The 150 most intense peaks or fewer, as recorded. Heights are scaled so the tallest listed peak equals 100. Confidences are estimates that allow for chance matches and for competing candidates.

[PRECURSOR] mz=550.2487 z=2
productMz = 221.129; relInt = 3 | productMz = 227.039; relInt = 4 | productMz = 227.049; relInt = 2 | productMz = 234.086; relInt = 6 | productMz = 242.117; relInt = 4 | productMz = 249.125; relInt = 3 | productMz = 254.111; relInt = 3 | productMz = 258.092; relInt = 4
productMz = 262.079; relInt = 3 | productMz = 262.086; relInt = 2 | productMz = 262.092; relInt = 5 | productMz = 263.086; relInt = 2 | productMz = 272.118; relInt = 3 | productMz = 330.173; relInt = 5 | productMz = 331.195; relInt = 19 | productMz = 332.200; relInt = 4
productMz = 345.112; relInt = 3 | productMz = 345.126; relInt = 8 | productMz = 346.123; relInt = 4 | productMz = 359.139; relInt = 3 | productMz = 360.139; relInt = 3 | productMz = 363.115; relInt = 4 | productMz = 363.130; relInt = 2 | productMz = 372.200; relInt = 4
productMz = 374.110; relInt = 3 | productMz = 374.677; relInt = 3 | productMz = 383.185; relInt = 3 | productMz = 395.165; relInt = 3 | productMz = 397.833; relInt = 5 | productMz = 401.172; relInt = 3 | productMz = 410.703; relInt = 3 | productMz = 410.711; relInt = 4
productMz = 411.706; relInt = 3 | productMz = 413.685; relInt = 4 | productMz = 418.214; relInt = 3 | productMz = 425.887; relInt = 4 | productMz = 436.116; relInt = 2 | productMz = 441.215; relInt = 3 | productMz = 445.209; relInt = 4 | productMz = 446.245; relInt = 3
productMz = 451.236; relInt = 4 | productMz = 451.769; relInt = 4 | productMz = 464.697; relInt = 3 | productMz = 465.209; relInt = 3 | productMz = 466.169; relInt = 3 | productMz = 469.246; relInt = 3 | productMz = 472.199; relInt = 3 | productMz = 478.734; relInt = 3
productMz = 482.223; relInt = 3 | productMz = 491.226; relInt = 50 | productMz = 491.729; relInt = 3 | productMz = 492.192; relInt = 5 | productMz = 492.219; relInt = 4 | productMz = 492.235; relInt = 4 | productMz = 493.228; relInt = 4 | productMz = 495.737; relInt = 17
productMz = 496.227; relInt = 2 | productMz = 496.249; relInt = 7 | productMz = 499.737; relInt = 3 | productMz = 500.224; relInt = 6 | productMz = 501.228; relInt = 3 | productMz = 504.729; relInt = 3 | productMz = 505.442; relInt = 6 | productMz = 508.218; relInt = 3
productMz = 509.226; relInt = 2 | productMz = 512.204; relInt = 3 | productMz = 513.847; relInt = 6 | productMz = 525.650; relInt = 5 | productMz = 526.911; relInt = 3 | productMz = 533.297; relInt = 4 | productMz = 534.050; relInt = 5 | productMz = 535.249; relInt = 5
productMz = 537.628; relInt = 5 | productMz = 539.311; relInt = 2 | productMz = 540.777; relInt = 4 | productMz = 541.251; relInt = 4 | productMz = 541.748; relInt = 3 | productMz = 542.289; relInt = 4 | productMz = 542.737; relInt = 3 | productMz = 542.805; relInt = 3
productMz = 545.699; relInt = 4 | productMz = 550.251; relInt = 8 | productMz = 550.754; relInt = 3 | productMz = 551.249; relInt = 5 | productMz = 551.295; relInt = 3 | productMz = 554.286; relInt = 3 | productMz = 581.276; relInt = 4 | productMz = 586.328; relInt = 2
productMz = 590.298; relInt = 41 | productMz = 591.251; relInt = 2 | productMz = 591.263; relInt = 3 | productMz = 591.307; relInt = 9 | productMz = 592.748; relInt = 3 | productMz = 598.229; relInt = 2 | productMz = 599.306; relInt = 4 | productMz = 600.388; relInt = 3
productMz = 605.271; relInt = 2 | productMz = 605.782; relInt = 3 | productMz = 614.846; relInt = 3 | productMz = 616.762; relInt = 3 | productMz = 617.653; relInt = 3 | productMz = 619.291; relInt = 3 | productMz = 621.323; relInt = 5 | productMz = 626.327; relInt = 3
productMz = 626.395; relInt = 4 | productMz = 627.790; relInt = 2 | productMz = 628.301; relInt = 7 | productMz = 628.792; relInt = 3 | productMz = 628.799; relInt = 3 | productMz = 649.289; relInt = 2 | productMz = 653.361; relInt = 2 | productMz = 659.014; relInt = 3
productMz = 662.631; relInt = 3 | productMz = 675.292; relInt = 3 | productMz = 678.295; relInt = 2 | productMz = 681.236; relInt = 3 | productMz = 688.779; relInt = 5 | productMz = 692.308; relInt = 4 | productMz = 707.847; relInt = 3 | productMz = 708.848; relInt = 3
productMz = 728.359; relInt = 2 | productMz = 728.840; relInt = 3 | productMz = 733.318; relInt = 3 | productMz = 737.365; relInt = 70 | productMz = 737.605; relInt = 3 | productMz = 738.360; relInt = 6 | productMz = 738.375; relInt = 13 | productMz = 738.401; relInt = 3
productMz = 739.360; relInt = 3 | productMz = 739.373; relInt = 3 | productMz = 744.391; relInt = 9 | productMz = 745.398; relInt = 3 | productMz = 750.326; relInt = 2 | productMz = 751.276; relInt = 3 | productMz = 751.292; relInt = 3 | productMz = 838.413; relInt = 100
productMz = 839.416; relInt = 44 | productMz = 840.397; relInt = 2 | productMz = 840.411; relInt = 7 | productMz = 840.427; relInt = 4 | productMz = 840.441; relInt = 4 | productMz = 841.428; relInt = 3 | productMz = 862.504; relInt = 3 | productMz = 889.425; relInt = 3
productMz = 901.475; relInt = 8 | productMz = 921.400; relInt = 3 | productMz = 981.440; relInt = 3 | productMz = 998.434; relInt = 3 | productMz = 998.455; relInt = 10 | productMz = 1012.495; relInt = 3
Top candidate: TC(cam)TFVC(cam)PSK
ID confidence: very strong, 99%
PTMs: carbamidomethylation on C2 and carbamidomethylation on C6
Calculated mass: 1098.4838 Da
Precursor error: -0.9 ppm
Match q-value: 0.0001
Neutral mass: 1098.483 Da
Peak labels:
838.413	y7
737.365	y6
491.226	y4
839.416	y7 isotope
590.298	y5
331.195	y3
738.375	y6 isotope
591.307	y5 isotope
345.126	b3-18
550.251	p^2+
234.086	a2
492.192	b4-18
258.092	internal C(cam)P
840.427	y7 2nd isotope
332.200	y3 isotope
541.251	p-18^2+
410.703	y7-18^2+
998.434	y8
739.373	y6 2nd isotope
508.218	internal C(cam)TFV
550.754	p^2+ isotope
591.263	b5-18
541.748	p-18^2+ isotope
751.292	b6-18
221.129	internal TF-28
249.125	internal TF
841.428	y7 3rd isotope
363.130	b3
262.086	b2

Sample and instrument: Taxonomy: Candidatus Lokiarchaeum ossiferum. The sample: material: formaldehyde-crosslinked cell lysate; treatment: anti-Lokiactin antibody pull-down; extract: immunoprecipitation, on-bead digest. Peptides were produced with trypsin as the protease. Spectrometer: timsTOF HT.